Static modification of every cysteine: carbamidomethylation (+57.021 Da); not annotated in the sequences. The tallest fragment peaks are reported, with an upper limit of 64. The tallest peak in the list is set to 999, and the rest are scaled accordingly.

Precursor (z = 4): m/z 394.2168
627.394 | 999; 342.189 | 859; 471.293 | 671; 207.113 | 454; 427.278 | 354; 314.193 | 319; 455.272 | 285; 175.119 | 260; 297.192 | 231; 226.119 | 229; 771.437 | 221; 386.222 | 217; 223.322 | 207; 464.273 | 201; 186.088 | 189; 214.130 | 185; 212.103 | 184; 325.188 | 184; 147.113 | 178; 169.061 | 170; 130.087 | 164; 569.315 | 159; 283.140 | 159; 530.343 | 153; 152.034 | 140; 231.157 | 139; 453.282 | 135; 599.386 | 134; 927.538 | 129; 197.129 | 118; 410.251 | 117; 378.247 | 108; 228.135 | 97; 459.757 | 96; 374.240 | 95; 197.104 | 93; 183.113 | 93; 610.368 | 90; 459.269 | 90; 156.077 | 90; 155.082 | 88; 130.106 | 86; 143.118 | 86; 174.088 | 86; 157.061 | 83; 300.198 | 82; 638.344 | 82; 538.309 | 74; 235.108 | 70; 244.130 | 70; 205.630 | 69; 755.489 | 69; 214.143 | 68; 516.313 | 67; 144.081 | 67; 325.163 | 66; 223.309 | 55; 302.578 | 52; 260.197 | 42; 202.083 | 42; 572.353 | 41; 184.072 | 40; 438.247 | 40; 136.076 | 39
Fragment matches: y1 +K at 147.113; y2 +L at 260.197; y4 +GG at 374.240; y5 +P at 471.293; y6 +K at 599.386; y6(2+) at 300.198; y8 +GD at 771.437; y8(2+) at 386.222; y9(2+) +F at 459.757; b2 +RG at 214.130; b3 +Q at 342.189; b4 +I at 455.272; b5 +N at 569.315; y1-17 at 130.087; b2-17 at 197.104; b3-17 at 325.163; b4-17 at 438.247; a3 at 314.193; a4 at 427.278; PGG internal at 212.103; GGL internal at 228.135; PGGL internal at 325.188
Top hit: RGQINSFGDKPGGLK 99%
Modifications: none
Elemental formula: C68H112N22O21
Calculated monoisotopic mass: 1572.8372 Da
Mass error: +0.5 ppm
Matched intensity: 45%
Backbone bonds with an ion: 11 of 14
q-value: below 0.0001
Taxon: Cajanus cajan
Observed mass: 1572.838 Da

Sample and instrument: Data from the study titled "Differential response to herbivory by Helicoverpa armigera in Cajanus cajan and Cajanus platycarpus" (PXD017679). Source species: Cajanus cajan. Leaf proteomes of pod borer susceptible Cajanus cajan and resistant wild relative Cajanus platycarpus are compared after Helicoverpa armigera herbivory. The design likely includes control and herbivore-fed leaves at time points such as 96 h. Digestion protease: trypsin. Measured on Q Exactive HF.